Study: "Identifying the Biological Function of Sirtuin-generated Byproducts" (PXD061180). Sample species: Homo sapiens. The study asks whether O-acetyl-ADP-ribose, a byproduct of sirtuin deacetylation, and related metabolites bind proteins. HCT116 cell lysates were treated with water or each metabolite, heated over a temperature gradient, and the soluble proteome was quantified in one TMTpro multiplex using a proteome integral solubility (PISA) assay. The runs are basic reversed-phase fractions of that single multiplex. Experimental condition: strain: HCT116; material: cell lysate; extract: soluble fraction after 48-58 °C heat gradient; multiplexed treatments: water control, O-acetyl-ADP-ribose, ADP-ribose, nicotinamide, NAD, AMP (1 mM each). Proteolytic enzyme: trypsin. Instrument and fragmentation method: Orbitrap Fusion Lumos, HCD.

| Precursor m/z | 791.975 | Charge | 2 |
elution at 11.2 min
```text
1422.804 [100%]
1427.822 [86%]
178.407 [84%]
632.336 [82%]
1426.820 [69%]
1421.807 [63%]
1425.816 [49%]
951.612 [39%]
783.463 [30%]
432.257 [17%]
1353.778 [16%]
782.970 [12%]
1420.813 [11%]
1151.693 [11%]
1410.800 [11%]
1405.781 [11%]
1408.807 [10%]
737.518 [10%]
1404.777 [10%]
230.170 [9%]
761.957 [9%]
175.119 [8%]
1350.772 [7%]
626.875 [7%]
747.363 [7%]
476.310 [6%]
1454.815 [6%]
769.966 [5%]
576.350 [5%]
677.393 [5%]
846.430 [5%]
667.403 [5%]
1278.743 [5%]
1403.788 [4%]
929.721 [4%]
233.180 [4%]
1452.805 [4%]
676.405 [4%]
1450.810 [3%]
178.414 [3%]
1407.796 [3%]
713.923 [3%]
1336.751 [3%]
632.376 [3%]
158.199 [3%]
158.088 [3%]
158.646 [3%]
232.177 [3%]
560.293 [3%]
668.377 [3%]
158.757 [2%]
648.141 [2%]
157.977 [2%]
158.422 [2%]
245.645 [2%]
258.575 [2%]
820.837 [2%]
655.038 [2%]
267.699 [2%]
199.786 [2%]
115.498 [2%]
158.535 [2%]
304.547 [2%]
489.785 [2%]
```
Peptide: [+304.2071]-K[+304.2071]VDAETVGR 0.99
Formula: C56[13C]14H121N15[15N]4O21
Share of listed intensity explained: 27%
Backbone bonds with an ion: 7 of 8
Source protein: Uridine 5'-monophosphate synthase (UMPS, P11172)
Location: 188-196
Organism: Homo sapiens
Neutral mass: 1581.935 Da
Order not fixed by the main ion series: A4-E5
Fragment matches:
ion	m/z
y1	175.119
y4	432.257
b5(2+)	576.350
b6(2+)	626.875
y6	632.336
b7-18(2+)	667.403
b7(2+)	676.405
b1	737.518
y7	747.363
precursor-18(2+)	782.970
precursor-17(2+)	783.463
y8	846.430
b3	951.612
b5	1151.693